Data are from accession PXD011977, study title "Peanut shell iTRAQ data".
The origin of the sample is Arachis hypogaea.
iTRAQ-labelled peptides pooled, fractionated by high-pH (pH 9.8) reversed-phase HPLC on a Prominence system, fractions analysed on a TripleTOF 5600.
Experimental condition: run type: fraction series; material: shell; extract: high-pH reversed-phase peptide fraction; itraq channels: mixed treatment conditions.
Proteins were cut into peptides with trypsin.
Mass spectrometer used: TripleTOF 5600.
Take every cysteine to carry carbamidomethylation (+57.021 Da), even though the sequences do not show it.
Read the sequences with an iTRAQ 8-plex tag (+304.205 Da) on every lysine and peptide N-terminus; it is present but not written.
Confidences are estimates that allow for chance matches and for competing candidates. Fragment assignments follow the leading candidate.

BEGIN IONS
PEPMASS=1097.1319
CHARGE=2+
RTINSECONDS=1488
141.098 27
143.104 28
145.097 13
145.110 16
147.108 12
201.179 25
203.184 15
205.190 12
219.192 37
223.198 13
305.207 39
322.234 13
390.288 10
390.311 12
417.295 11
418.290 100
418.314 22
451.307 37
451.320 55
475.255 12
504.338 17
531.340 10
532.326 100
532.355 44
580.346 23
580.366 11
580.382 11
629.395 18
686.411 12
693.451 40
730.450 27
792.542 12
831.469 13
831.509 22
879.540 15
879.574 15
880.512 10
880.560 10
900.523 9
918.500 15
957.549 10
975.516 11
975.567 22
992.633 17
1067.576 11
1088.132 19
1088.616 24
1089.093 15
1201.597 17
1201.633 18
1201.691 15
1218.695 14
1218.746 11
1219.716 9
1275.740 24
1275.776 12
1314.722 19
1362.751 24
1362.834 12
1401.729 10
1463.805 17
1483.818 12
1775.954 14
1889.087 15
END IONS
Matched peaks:
* 451.320 = y1
* 580.366 = y2
* 693.451 = y3
* 879.540 = y5
* 992.633 = y6
* 1218.746 = y8
* 1275.740 = y9
* 1362.751 = y10
* 1463.805 = y11
* 831.469 = y13^2+
* 1775.954 = y14
* 418.290 = b1
* 629.395 = b3
* 730.450 = b4
* 1201.633 = b9
* 1314.722 = b10
* 1401.729 = b11
* 1201.691 = y8-NH3
* 900.523 = b6-H2O
* 957.549 = b7-H2O
* 1483.818 = b12-NH3
* 504.338 = a2
* 1088.132 = parent-H2O^2+
* 1088.616 = parent-NH3^2+
Putative peptide: INPTTSGPEISVLEK, 0.99
Calculated monoisotopic mass: 2192.2514 Da
Matched intensity: 41%
Bond coverage: 13 of 14
Observed mass: 2192.249 Da
Order taken from the database: P8-E9